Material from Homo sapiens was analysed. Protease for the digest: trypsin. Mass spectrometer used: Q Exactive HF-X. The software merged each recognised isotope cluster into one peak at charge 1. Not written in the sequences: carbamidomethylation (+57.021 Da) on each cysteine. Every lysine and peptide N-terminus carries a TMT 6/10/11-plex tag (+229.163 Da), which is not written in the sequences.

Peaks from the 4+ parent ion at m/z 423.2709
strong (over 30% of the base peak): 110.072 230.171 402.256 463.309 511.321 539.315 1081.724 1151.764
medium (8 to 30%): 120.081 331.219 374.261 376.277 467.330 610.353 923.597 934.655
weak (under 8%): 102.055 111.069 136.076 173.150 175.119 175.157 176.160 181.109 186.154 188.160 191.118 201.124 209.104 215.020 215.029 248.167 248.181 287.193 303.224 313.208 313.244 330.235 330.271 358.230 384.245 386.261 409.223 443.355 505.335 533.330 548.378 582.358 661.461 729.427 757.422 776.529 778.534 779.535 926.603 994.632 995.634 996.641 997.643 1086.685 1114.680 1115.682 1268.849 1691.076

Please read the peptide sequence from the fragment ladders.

Precursor (4+) at m/z 423.2709: neutral mass 1689.054 Da.

For the y series, read from the C-terminus and start from water plus a proton (19.018):
y1 376.277: +357.259 = K(+229.16)
y2 463.309: +87.032 = S
y ion 1151.764: +688.455 = a gap, not read here
Going from the last y ion to the whole peptide (MH+): 538.30 = a gap, not read here

From the N-terminus, the b series, with one proton (1.007) as its origin:
b1 331.219: +330.212 = T with the terminal +229.16
b2 402.256: +71.037 = A
b3 539.315: +137.059 = H
b4 610.353: +71.038 = A
b5 757.422: +147.069 = F
b6 1114.680: +357.258 = K(+229.16)
Gap from the last b ion to MH+ - H2O: 557.37 = a gap, not read here

The complement of y 463.309 lies 113.08 from b 1114.680: L/I

The matched sequence, TAHAFKISK, has a theoretical mass of 1689.055 Da. The ladders do not distinguish L from I.

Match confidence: very strong
Fragment annotation:
y1	376.277
y2	463.309
y4²⁺	467.330
y6	1151.764
b1	331.219
b2	402.256
b3	539.315
b4	610.353
b5	757.422
b6	1114.680
b2-H2O	384.245
a1	303.224
a2	374.261
a3	511.321
a4	582.358
a5	729.427
a6	1086.685
int. AH-CO	181.109
int. IS	201.124
int. AH	209.104
int. FK	505.335
imm(H)	110.072
imm(F)	120.081
cleaved tag	230.171